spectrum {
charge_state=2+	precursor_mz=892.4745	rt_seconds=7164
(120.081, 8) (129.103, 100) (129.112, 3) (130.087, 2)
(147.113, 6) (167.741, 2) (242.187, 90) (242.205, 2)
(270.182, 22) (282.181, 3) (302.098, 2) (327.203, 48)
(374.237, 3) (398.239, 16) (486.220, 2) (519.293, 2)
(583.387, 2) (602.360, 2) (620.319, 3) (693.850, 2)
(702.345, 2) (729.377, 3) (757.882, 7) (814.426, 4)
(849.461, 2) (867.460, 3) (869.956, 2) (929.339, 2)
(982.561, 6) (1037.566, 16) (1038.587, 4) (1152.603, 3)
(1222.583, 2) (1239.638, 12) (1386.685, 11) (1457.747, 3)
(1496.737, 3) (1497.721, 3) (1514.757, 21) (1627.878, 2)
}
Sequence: VGLGEATSVPGTVKPEDK
Probability correct: 85%
Other candidates: nothing close
Modified residues: none; Formula: C77H130N20O28; Intensity explained: 75%; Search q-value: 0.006; Protein: Titin (TTN, Q8WZ42); Protein's organism: Homo sapiens
Peak identities:
a2+ 129.10
a3+ 242.19
b4+ 327.20
b3+ 270.18
y15+ 1514.76
y12-H2O+ 1239.64
y15++ 757.88
y1+ 147.11
b9+ 814.43
y15-NH3+ 1497.72
y15-H2O+ 1496.74
y14++ 729.38
y14+ 1457.75
y16+ 1627.88
y1-NH3+ 130.09

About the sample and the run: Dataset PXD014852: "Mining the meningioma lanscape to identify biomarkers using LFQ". The sample material stems from Homo sapiens. The sample: material: brain tumor tissue; clinical group: meningioma. The enzyme used for digestion was trypsin. Fragmentation was carried out by HCD, with Q Exactive as the instrument.